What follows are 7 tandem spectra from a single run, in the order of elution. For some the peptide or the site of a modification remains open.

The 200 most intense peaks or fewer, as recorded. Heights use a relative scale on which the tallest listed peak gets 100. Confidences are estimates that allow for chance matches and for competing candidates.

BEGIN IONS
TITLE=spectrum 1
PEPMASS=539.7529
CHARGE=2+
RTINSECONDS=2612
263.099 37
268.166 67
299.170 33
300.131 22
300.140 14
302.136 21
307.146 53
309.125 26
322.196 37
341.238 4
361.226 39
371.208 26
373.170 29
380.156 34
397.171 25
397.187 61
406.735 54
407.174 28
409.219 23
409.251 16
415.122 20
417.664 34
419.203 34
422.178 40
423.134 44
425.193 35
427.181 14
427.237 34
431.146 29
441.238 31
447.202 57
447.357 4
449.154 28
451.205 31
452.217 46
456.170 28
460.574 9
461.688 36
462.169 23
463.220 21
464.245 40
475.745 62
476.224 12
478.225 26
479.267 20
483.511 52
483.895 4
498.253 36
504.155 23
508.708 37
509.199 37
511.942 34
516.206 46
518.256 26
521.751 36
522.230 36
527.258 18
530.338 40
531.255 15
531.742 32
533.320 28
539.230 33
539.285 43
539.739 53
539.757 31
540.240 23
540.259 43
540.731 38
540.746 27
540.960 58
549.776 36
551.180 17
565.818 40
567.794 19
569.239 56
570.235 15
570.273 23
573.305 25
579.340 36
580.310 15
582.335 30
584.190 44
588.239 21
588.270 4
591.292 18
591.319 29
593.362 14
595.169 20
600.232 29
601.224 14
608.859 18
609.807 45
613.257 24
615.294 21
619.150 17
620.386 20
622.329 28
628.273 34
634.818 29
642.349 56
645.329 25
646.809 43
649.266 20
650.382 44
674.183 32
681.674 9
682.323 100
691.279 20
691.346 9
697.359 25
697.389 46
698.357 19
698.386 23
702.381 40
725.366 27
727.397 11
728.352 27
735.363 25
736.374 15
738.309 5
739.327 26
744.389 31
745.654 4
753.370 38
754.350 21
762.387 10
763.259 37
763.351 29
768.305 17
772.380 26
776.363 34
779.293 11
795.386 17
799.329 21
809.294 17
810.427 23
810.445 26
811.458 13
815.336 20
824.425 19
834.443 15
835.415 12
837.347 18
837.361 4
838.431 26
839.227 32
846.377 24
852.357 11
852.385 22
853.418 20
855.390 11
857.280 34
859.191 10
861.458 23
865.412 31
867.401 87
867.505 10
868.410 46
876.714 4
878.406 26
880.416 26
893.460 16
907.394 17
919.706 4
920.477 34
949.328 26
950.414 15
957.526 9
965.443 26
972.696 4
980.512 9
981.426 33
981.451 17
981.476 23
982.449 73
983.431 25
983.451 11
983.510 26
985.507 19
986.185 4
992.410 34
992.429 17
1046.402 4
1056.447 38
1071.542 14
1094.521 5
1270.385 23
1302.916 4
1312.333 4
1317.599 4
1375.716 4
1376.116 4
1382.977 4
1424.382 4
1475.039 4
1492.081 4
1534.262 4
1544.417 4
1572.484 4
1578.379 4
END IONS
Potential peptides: {"PNNAIFDC(+57.02)K": "confident, 99%"}
Peaks accounted for:
y5	682.323
y7	867.401
b4	397.187
y4	569.239
y2	307.146
y7 isotope	868.410
y3	422.178
y6	753.370
y7-H2O^2+	425.193
b4-NH3	380.156
y8	981.426
parent^2+	539.757
b3-NH3	309.125
b7	772.380
y6-H2O	735.363
b7-H2O	754.350

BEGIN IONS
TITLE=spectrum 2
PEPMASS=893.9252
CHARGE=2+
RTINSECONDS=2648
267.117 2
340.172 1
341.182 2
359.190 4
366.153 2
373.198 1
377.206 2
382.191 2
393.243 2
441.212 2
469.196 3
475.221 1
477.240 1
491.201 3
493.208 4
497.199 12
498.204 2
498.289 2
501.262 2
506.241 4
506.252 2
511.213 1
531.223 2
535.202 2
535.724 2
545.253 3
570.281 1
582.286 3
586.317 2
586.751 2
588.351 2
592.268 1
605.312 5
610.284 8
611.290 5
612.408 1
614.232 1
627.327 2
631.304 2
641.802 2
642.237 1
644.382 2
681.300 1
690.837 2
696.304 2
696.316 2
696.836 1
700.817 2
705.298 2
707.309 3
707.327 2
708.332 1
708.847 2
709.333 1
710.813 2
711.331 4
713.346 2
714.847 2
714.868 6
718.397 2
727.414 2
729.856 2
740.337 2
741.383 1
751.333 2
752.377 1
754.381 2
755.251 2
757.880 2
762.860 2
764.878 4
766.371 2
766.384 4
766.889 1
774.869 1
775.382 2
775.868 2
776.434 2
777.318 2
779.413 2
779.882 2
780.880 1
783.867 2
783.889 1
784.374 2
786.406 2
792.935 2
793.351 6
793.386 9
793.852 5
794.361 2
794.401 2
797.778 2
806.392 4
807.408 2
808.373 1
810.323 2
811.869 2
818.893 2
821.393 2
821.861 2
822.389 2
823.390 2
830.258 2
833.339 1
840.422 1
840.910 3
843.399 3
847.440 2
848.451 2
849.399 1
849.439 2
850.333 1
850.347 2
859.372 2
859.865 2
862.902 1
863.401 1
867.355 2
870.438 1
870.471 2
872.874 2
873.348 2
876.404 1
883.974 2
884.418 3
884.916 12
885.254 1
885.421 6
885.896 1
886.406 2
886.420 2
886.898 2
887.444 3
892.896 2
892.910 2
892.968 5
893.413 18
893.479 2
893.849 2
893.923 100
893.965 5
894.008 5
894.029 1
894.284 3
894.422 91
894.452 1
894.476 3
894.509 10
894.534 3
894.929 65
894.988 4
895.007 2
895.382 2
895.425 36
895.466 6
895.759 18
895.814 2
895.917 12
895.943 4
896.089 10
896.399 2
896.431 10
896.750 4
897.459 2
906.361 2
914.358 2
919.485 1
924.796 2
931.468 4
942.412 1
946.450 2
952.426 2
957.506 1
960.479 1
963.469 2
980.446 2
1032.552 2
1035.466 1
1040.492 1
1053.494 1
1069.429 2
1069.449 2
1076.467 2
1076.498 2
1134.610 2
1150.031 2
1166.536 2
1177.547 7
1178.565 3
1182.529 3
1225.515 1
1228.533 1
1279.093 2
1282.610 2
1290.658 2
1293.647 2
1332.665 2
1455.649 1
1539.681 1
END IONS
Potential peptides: {"NSQYC(+57.02)TLIVTEGDSAK isolated at M+1": "unlikely, 20%", "HTSSSSSHRIPSSSSSR": "unlikely, 5%"}
Peaks accounted for for the first candidate:
parent-NH3^2+	884.916
parent-NH3^2+ isotope	885.421
b4	493.208
y8	806.392
parent-H2O^2+	884.418
y7	707.327
y14-NH3^2+	784.374
b8	980.446
b7	867.355
y12	1293.647
b7-NH3	850.347
y10	1032.552
y5	477.240
y14-H2O^2+	783.889
y7 isotope	708.332
y9	919.485

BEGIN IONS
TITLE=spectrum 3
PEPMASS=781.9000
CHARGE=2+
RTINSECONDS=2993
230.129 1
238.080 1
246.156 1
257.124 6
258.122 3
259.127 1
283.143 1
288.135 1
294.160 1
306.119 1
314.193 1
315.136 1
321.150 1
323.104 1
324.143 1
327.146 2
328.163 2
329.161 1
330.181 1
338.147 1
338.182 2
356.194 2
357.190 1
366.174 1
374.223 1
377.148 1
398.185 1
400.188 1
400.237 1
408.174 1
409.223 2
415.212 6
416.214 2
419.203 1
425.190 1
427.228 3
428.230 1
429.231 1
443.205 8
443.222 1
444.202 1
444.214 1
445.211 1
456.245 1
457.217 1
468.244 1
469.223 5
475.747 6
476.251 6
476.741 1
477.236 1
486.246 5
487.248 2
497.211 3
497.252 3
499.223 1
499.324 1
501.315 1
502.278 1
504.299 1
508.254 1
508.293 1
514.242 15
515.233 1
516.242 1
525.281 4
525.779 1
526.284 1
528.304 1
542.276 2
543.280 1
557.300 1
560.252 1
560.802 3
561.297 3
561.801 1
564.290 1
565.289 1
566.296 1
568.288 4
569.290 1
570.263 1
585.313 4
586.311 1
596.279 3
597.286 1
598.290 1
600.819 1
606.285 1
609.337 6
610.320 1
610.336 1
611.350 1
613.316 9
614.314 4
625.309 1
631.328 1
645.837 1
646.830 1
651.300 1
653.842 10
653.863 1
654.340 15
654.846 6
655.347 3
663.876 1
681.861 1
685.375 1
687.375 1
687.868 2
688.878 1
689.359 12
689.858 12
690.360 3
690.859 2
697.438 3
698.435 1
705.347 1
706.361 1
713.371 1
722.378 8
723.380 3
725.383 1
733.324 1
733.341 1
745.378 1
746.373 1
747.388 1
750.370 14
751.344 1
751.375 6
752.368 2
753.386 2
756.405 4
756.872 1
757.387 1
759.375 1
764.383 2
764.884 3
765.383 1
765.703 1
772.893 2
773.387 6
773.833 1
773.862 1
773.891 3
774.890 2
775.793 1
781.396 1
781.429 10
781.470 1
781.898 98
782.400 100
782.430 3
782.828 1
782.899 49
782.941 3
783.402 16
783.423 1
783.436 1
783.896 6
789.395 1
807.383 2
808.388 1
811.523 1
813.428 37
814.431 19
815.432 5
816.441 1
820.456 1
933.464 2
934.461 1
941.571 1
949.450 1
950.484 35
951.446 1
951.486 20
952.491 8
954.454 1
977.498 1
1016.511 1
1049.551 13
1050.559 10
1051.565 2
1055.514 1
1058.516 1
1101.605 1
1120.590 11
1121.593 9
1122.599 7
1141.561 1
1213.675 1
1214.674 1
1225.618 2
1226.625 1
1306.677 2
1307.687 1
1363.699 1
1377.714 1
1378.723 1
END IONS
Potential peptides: {"GQAWAVHGFTVAYR": "likely, 75%"}
Peaks accounted for:
parent^2+ isotope	782.400
parent^2+	781.898
parent^2+ 2nd isotope	782.899
y7	813.428
y8	950.484
y8 isotope	951.486
y7 isotope	814.431
parent^2+ 3rd isotope	783.402
b5	514.242
y11^2+ isotope	654.340
b7	750.370
y9	1049.551
y12^2+ isotope	689.858
y12^2+	689.359
y10	1120.590
y11^2+	653.842
y9 isotope	1050.559
y10 isotope	1121.593
b6	613.316
y8 2nd isotope	952.491
b4	443.205
a7	722.378
y10 2nd isotope	1122.599
y11^2+ 2nd isotope	654.846
b7 isotope	751.375
y8^2+ isotope	476.251
y5	609.337
y8^2+	475.747
parent-NH3^2+	773.387
b3	257.124
a4	415.212
y7 2nd isotope	815.432
a5	486.246
b9-NH3^2+	469.223
b6 isotope	614.314
y6	756.405
y9^2+	525.281
a6	585.313
a7 isotope	723.380
y10^2+	560.802
b5-NH3	497.211
int(AW)	258.122
b6-NH3	596.279
parent-NH3^2+ isotope	773.891
y12^2+ 2nd isotope	690.360
y11^2+ 3rd isotope	655.347
b12	1225.618
parent-H2O^2+	772.893
y8-NH3	933.464
y12^2+ 3rd isotope	690.859
b8	807.383
a5 isotope	487.248
y11	1306.677
y13^2+	753.386
y2	338.182
y3	409.223
a4 isotope	416.214
y9 2nd isotope	1051.565
b12 isotope	1226.625
a6 isotope	586.311
y8-NH3 isotope	934.461
y5 isotope	610.336
y4	508.293
int(AWAV)	428.230
b6-NH3 isotope	597.286
y12 isotope	1378.723
y11 isotope	1307.687
b8 isotope	808.388
y9^2+ 2nd isotope	526.284
y12	1377.714
b4-H2O	425.190
int(AW) isotope	259.127
int(QAWA)	457.217
int(AWA)	329.161
y9^2+ isotope	525.779
y7 3rd isotope	816.441
b8-H2O	789.395
b9	954.454
int(AW-CO)	230.129
b7-NH3	733.341
b10	1055.514
b6-NH3 2nd isotope	598.290

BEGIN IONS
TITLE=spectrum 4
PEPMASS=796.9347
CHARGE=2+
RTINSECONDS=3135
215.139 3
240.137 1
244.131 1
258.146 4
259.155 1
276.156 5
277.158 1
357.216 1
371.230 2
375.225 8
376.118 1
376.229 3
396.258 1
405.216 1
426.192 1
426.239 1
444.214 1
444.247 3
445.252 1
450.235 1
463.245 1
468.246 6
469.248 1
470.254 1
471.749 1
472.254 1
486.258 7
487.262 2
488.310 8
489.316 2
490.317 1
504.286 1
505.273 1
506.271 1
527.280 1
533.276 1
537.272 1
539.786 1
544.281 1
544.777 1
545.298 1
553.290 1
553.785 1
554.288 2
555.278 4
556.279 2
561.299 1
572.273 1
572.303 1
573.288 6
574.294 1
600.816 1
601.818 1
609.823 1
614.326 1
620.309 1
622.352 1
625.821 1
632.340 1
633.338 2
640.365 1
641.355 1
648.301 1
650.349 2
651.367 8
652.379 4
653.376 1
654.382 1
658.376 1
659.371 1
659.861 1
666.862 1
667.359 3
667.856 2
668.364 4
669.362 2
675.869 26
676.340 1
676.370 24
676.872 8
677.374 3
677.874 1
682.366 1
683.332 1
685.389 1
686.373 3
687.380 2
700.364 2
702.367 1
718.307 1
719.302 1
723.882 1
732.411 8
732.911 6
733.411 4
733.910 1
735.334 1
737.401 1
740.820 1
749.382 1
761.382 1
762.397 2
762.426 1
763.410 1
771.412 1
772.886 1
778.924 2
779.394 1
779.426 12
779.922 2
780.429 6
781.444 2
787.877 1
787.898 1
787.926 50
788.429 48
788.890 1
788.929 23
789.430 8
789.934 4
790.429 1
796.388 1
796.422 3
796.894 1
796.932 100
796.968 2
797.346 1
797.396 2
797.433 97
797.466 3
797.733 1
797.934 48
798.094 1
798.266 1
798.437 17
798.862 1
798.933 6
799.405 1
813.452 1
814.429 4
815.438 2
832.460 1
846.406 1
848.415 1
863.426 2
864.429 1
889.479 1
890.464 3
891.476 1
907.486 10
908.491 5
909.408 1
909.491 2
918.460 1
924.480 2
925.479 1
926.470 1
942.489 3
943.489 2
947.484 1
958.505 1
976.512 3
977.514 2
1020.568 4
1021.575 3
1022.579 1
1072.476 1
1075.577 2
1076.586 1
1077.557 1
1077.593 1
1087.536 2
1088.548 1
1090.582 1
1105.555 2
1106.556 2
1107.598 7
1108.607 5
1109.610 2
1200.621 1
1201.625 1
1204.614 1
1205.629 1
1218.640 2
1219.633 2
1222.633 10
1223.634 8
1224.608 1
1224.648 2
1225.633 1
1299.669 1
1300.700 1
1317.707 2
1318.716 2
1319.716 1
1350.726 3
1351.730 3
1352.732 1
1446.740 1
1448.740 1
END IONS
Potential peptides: {"EIKDSLQQYLVEK": "likely, 75%"}
Peaks accounted for:
parent^2+	796.932
parent-H2O^2+	787.926
parent-H2O^2+ isotope	788.429
y11^2+	675.869
y11^2+ isotope	676.370
parent-H2O^2+ 2nd isotope	788.929
y6	779.426
y10	1222.633
y7	907.486
y11^2+ 2nd isotope	676.872
y5	651.367
y3	375.225
parent-H2O^2+ 3rd isotope	789.430
y10 isotope	1223.634
y12^2+	732.411
y4	488.310
b4	486.258
y9	1107.598
y6 isotope	780.429
b4-H2O	468.246
b5	573.288
y12^2+ isotope	732.911
y9 isotope	1108.607
y2	276.156
y7 isotope	908.491
y2-H2O	258.146
b6-H2O	668.364
y12^2+ 2nd isotope	733.411
b7	814.429
y8	1020.568
b5-H2O	555.278
y11^2+ 3rd isotope	677.374
y11	1350.726
y7-NH3	890.464
b6	686.373
int(IKDS)	444.247
y11 isotope	1351.730
b8	942.489
a2	215.139
y8 isotope	1021.575
y11-NH3^2+	667.359
y3 isotope	376.229
b6-H2O isotope	669.362
b8-H2O	924.480
y7 2nd isotope	909.491
b11	1317.707
b9	1105.555
y10 2nd isotope	1224.648
b4 isotope	487.262
b3	371.230
b10	1218.640
y9 2nd isotope	1109.610
b8 isotope	943.489
b9 isotope	1106.556
b11-H2O^2+	650.349
b6 isotope	687.380
b5-H2O isotope	556.279
b7 isotope	815.438
b9-H2O	1087.536
b11 isotope	1318.716
y4 isotope	489.316
y6-NH3	762.397
y11-NH3^2+ isotope	667.856
b10-H2O	1200.621
b10^2+	609.823
y12^2+ 3rd isotope	733.910
b12^2+	723.882
b8^2+	471.749
int(QYL)	405.216
y11 2nd isotope	1352.732
b8^2+ isotope	472.254
y2 isotope	277.158
b9-H2O^2+	544.281
b10-H2O isotope	1201.625
y10-H2O	1204.614
b11 2nd isotope	1319.716
b4-H2O isotope	469.248
y3-H2O	357.216
b8-H2O isotope	925.479
b9-H2O isotope	1088.548
y8 2nd isotope	1022.579
int(KD)	244.131
b5 isotope	574.294
y9-H2O^2+	545.298
y4 2nd isotope	490.317
b10-H2O^2+	600.816
y9-NH3	1090.582
b9-H2O^2+ isotope	544.777
a6	658.376
y7-H2O	889.479
int(IKDS) isotope	445.252
b12	1446.740
y11-H2O^2+	666.862
int(LQQY)	533.276
a9	1077.557
int(QYLV)	504.286

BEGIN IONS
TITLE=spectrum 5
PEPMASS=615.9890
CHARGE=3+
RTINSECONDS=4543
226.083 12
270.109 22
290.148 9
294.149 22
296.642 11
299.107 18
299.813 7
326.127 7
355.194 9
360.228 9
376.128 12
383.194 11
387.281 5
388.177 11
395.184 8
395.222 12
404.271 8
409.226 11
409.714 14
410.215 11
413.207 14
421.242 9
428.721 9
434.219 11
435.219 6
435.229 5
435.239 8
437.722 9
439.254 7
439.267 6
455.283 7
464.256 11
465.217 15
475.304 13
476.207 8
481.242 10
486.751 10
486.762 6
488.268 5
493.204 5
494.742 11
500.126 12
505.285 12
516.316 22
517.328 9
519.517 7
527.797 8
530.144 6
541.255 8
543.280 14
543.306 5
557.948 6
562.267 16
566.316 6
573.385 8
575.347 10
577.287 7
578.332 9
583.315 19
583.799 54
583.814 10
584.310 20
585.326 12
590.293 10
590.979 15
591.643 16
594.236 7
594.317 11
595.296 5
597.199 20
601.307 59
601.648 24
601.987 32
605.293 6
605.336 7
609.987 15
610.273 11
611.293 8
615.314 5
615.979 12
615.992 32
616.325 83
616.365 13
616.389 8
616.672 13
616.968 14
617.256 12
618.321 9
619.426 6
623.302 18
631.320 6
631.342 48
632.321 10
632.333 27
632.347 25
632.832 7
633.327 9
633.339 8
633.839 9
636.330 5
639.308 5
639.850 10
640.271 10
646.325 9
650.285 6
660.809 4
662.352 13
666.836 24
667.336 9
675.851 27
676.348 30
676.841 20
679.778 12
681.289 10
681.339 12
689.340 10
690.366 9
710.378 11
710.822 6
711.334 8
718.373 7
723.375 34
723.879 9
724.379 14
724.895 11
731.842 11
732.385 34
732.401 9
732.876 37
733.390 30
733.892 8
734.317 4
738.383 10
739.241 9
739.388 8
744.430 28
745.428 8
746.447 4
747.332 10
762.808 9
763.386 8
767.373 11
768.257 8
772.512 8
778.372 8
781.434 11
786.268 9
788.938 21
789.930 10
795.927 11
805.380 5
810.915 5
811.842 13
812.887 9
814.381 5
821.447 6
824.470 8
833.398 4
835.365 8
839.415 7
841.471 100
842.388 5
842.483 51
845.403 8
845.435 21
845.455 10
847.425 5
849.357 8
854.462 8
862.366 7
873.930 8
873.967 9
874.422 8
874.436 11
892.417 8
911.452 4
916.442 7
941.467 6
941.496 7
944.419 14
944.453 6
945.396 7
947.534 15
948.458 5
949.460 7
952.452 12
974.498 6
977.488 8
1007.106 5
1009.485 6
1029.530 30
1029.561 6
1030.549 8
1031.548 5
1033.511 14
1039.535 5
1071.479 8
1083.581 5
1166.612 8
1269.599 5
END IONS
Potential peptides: {"GT(-18.01)EILSPHGMPLDLLDR": "likely, 65%", "GTE(-18.01)ILSPHGMPLDLLDR": "unlikely, 20%"}
Peaks accounted for for the first candidate:
y7	841.471
y10^2+	583.799
y5	631.342
y13^2+	732.385
y13-H2O^2+	723.375
parent^3+	615.992
y9	1029.530
y12^2+ isotope	676.348
y6	744.430
y11^2+	632.333
y12^2+	675.851
y5 isotope	632.347
y12-H2O^2+	666.836
b3	270.109
y4	516.316
y14^2+	788.938
b6	583.315
parent-H2O^3+	609.987
y13-H2O^2+ 2nd isotope	724.379
b7-H2O	662.352
b9	874.436
b4	383.194
b9^2+	437.722
y13-H2O^2+ isotope	723.879
b9-H2O^2+	428.721
y11^2+ 3rd isotope	633.839
y12-H2O^2+ isotope	667.336
y2	290.148
y7^2+	421.242
y11^2+ 2nd isotope	633.339
int(LSPH)	435.239
y6 isotope	745.428
y7-NH3	824.470
y10	1166.612
y11^2+ isotope	632.832
int(HGM)	326.127
int(T(-18.01)EIL)	439.254
y8^2+	486.762

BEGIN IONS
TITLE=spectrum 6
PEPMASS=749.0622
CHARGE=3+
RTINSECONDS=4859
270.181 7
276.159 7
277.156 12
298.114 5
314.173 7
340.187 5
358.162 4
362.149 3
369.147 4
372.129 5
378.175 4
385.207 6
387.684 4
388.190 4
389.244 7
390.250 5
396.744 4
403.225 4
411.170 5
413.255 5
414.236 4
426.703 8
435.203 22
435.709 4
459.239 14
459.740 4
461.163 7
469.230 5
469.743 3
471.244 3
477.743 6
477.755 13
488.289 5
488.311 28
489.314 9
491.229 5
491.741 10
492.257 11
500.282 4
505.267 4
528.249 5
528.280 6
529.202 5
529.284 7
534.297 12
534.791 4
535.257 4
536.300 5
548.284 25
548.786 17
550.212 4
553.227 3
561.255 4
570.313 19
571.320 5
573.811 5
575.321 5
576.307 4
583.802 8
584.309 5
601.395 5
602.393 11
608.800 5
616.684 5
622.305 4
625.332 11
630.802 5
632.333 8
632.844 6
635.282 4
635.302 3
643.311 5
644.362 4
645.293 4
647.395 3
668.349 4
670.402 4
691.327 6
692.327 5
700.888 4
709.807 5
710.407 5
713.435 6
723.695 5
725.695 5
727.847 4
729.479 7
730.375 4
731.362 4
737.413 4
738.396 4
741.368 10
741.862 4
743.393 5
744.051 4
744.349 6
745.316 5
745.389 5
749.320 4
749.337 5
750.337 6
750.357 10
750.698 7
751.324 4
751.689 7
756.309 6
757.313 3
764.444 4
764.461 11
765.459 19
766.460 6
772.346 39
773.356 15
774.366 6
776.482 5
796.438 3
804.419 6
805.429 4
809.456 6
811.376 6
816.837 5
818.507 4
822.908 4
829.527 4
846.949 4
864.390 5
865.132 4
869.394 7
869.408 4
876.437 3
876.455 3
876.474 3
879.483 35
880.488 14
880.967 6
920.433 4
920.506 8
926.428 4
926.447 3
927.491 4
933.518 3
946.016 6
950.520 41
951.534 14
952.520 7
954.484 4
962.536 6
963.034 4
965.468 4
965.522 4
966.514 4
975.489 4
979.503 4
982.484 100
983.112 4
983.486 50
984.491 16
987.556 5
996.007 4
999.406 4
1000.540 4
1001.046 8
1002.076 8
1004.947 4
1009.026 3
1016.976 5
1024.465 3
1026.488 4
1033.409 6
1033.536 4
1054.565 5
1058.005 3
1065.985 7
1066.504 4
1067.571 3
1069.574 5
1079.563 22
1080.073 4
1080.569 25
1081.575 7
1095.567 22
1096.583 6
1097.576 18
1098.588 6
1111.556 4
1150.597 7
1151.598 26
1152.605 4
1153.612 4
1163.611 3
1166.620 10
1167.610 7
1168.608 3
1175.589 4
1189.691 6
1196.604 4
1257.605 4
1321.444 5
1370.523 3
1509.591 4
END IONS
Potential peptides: unidentified

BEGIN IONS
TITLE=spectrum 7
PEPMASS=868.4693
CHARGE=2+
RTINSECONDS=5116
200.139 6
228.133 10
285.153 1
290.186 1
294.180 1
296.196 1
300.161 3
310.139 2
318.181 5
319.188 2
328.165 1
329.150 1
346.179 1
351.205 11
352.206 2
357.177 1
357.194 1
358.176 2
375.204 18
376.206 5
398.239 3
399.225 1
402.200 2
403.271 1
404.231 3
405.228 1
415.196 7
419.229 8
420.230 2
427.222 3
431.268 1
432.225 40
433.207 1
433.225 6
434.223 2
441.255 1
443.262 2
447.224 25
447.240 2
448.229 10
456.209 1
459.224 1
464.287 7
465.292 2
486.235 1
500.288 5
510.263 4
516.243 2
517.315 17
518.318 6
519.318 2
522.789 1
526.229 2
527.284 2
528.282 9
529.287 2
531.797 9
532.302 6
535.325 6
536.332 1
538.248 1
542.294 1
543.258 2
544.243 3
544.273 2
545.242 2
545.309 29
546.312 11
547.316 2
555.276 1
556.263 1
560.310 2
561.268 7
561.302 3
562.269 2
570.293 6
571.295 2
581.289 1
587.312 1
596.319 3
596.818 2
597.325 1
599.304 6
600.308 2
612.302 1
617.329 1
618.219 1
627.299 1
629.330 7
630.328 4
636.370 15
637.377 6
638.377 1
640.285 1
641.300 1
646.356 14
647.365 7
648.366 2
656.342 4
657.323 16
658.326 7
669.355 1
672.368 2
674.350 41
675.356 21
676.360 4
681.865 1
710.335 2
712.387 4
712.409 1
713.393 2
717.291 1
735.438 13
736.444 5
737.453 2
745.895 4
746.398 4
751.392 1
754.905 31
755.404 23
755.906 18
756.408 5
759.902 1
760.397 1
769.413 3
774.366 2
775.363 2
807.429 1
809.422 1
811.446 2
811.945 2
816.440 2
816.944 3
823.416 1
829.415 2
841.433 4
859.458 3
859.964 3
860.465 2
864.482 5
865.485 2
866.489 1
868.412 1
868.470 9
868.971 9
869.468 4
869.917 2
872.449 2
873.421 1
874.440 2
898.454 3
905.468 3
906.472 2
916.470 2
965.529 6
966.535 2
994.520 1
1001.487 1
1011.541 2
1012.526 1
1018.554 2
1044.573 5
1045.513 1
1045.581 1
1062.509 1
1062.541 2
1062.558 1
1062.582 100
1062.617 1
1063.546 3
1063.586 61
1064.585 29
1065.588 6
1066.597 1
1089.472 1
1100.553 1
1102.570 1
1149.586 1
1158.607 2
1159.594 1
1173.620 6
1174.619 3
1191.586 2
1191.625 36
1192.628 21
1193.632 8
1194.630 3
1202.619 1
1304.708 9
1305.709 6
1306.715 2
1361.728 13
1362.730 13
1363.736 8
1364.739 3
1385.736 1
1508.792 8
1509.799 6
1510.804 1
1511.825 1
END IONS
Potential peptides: not identified

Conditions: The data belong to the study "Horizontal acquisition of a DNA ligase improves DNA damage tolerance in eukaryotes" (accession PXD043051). Species sampled: Adineta vaga. The sample: material: whole animal soluble protein extract. The enzyme used for digestion was trypsin. Recorded on timsTOF Pro.